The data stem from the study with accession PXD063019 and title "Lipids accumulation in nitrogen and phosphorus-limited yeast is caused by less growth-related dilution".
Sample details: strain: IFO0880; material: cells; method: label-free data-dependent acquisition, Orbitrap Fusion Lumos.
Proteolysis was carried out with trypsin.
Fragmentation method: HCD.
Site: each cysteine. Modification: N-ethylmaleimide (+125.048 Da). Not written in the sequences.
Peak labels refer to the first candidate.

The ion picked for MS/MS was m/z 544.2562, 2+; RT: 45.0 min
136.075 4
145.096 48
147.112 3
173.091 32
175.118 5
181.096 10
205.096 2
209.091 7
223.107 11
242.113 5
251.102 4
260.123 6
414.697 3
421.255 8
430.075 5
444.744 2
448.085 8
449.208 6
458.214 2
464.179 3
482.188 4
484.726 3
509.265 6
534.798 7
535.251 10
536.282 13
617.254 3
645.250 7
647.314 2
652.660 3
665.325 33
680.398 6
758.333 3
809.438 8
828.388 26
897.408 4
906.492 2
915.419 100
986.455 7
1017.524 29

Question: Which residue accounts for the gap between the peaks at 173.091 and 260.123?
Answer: The match is serine (S): gap 87.032, residue mass 87.032.

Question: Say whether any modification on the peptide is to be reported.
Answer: No, there is none to report.

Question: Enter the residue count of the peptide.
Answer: Number of residues: 9.

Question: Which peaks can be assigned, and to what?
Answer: [(175.118, "y1 +R"), (421.255, "y3 +FV"), (536.282, "y4 +D"), (665.325, "y5 +E"), (828.388, "y6 +Y"), (414.697, "y6^2"), (915.419, "y7 +S"), (458.214, "y7^2"), (986.455, "y8 +A"), (173.091, "b2 +TA"), (260.123, "b3 +S"), (647.314, "y5-H2O"), (897.408, "y7-H2O"), (449.208, "y7-H2O^2"), (484.726, "y8-H2O^2"), (242.113, "b3-H2O"), (145.096, "a2"), (535.251, "parent-H2O^2"), (223.107, "internal SY-CO"), (251.102, "internal SY"), (136.075, "imm(Y)")]

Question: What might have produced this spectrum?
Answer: TASYEDFVR
Probability: 99%